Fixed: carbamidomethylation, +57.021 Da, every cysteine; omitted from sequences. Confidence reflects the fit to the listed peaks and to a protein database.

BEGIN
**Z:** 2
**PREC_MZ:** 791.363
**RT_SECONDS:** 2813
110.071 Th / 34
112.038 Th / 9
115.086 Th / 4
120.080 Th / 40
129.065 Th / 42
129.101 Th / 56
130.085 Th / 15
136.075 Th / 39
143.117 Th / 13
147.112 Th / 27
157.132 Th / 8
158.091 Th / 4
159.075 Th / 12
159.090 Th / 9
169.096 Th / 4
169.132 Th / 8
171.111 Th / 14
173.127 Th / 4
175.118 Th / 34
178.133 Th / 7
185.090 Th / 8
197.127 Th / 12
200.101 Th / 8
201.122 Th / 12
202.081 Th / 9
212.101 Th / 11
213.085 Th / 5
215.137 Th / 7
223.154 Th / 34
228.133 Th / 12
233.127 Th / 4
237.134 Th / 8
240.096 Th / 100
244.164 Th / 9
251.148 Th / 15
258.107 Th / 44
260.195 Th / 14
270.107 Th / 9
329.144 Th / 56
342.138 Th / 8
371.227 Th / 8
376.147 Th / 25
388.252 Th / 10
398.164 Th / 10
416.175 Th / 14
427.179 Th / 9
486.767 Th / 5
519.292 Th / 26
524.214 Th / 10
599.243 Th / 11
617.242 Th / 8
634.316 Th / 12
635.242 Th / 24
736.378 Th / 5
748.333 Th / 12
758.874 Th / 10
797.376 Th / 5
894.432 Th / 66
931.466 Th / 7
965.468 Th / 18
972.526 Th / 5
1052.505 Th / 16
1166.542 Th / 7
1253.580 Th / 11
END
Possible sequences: {"(+42.01)-SQASNSAPYDMQIK": "99%"}
Mods: acetylation on the N-terminus; Molecular formula: C66H104N18O25S; Monoisotopic mass: 1580.7141 Da; Share of listed intensity explained: 61%; Backbone bonds with an ion: 12 of 13; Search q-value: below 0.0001; Protein: Ras-related protein Rab-1 (PTTT1_LOCUS31485, A0A8J9SAD2); Protein's organism: Phaeodactylum tricornutum; Residues the ladder does not order: S1-Q2
Ions assigned:
  147.112 y1
  260.195 y2
  388.252 y3
  519.292 y4
  634.316 y5
  797.376 y6
  894.432 y7
  965.468 y8
  1052.505 y9
  1166.542 y10
  1253.580 y11
  258.107 b2
  329.144 b3
  416.175 b4
  617.242 b6
  129.101 y1-H2O
  130.085 y1-NH3
  371.227 y3-NH3
  240.096 b2-H2O
  398.164 b4-H2O
  599.243 b6-H2O
  159.075 int. AS
  169.096 int. AP
  200.101 int. QA
  202.081 int. SN
  376.147 int. PYD
  635.242 int. PYDMQ
  748.333 int. PYDMQI
  136.075 immonium Y

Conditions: The biological source of the sample is Phaeodactylum tricornutum. Recorded for this sample: material: cells. Digestion protease: trypsin. Run on Q Exactive Plus.